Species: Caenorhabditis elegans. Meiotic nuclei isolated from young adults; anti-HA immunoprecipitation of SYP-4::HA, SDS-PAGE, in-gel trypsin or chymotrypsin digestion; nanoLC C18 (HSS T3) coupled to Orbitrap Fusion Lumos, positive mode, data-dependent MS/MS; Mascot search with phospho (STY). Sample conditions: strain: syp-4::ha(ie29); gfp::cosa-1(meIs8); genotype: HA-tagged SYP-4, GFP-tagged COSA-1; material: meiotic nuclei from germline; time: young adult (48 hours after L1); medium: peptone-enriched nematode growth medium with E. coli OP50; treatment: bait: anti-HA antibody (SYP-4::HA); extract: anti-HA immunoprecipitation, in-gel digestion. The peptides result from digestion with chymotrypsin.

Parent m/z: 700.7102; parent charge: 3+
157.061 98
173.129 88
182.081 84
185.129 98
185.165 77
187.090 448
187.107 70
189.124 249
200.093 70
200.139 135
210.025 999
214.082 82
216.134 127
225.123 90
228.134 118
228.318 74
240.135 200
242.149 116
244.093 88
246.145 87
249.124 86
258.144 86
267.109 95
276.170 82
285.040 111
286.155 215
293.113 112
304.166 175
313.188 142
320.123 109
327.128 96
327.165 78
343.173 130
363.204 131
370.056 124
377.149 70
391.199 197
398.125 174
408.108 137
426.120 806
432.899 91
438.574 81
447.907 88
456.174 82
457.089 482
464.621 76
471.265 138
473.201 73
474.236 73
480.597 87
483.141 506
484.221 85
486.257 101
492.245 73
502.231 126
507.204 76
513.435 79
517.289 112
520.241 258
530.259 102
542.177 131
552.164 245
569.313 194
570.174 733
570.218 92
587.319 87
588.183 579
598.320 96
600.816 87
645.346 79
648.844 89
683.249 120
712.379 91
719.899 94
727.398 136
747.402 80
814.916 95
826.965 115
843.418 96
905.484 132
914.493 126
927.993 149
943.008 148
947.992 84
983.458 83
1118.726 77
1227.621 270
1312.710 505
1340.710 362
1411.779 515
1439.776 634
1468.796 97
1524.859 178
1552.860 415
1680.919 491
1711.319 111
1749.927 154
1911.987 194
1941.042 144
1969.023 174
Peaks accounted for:
189.124	y2 +GL
246.145	y3 +G
343.173	b3 +ARD
486.257	b9^2
1227.621	b11 +QQ
1340.710	b12 +I
1439.776	b13 +V
1552.860	b14 +I
1680.919	b15 +Q
927.993	b17^2 +SS
1969.023	b19 +GG
228.134	y3-H2O
530.259	y6-H2O
1749.927	b16-H2O
947.992	b18-NH3^2
1312.710	a12
1411.779	a13
1524.859	a14
1941.042	a19
Top candidate: ARDRGTGKEQQIVIQSSGGL
Est. probability: 99%
Modified residues: none | Formula: C86H150N30O31 | Theoretical neutral mass: 2099.1083 Da | Matched intensity: 28% | Bond coverage: 10 of 19 | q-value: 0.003 | Taxon: Caenorhabditis elegans | Specificity: one end was not made by the enzyme | Stretches of unproven order: A1-D3, R4-E9